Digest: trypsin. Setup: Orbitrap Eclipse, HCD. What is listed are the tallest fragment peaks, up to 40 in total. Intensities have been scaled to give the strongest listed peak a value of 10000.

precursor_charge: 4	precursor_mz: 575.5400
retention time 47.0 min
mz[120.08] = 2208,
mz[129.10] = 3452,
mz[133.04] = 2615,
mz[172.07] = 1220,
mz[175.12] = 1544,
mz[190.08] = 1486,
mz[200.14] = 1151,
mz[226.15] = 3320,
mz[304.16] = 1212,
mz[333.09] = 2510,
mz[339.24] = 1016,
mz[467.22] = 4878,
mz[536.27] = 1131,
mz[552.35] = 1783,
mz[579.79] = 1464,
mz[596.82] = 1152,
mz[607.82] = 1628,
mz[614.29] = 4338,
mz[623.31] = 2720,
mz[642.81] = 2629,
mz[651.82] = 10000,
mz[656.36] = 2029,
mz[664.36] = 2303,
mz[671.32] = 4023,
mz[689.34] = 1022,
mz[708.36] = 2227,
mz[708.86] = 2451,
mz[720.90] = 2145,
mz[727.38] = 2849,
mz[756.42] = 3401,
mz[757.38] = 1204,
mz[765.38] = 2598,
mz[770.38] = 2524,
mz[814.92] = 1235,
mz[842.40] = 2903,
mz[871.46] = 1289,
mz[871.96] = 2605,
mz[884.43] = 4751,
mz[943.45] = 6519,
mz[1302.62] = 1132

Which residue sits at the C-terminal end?
Arginine, symbol R.

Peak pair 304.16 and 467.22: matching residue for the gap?
The gap comes to 163.06. The residue that fits is tyrosine (Y), residue mass 163.06.

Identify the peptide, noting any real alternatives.
* DGC[Carbamidomethyl]PKIVNLGSSKTDLFYER: 0.99

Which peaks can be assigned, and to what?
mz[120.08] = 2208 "imm F",
mz[129.10] = 3452 "?",
mz[133.04] = 2615 "imm C(cam)",
mz[172.07] = 1220 "?",
mz[175.12] = 1544 "y1",
mz[190.08] = 1486 "?",
mz[200.14] = 1151 "?",
mz[226.15] = 3320 "internal PK",
mz[304.16] = 1212 "y2",
mz[333.09] = 2510 "b3",
mz[339.24] = 1016 "internal PKI",
mz[467.22] = 4878 "y3",
mz[536.27] = 1131 "y8^2",
mz[552.35] = 1783 "internal PKIVN",
mz[579.79] = 1464 "y9^2",
mz[596.82] = 1152 "?",
mz[607.82] = 1628 "?",
mz[614.29] = 4338 "y4",
mz[623.31] = 2720 "y10^2",
mz[642.81] = 2629 "y11-H2O^2",
mz[651.82] = 10000 "y11^2",
mz[656.36] = 2029 "y17^3",
mz[664.36] = 2303 "?",
mz[671.32] = 4023 "b6",
mz[689.34] = 1022 "?",
mz[708.36] = 2227 "y12^2",
mz[708.86] = 2451 "y12^2 isotope",
mz[720.90] = 2145 "?",
mz[727.38] = 2849 "y5",
mz[756.42] = 3401 "?",
mz[757.38] = 1204 "?",
mz[765.38] = 2598 "y13^2",
mz[770.38] = 2524 "b7",
mz[814.92] = 1235 "y14^2",
mz[842.40] = 2903 "y6",
mz[871.46] = 1289 "y15^2",
mz[871.96] = 2605 "y15^2 isotope",
mz[884.43] = 4751 "b8",
mz[943.45] = 6519 "y7",
mz[1302.62] = 1132 "y11"

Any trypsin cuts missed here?
Missed cleavages: 2; C-terminal to K5 and K13.

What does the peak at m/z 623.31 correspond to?
The ion y10^2 accounts for m/z 623.31: the last 10 residues (SSKTDLFYER), charge 2+.

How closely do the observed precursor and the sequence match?
From the calculated m/z, 575.5401, an error of -0.2 ppm follows.